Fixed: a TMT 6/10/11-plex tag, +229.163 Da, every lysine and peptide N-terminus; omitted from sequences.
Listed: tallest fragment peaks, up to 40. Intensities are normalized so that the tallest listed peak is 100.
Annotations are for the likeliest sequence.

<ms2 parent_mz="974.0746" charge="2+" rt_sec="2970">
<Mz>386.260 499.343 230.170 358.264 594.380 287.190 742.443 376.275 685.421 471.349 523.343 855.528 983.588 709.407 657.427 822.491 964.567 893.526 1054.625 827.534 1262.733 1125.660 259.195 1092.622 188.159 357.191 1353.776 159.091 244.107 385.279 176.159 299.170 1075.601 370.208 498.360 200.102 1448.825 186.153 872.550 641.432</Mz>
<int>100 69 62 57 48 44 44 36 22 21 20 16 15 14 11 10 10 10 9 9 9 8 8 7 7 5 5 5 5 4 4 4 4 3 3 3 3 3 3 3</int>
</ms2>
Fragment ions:
159.091: imm W
200.102: internal QA
230.170: cleaved tag
244.107: internal WG
259.195: a1
287.190: b1
299.170: internal GIQ
357.191: internal IWG
358.264: a2
370.208: internal GIQA
376.275: y1
386.260: b2
471.349: a3
499.343: b3
523.343: y2
594.380: y3
657.427: a4
685.421: b4
709.407: y4
742.443: b5
822.491: y5
827.534: a6
855.528: b6
893.526: y6
964.567: y7
983.588: b7
1054.625: b8
1075.601: y8-NH3
1092.622: y8
1125.660: b9
1262.733: y10
1353.776: b11
Possible peptides:
1. GVIWGIQAALDAFK	0.90
PTMs: only the fixed ones; Theoretical neutral mass: 1946.1395 Da; Precursor mass error: -2.5 ppm; Intensity explained: 96%; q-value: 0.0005; Order taken from the database: none

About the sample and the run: Digested with trypsin. For these spectra the fragmentation method was HCD.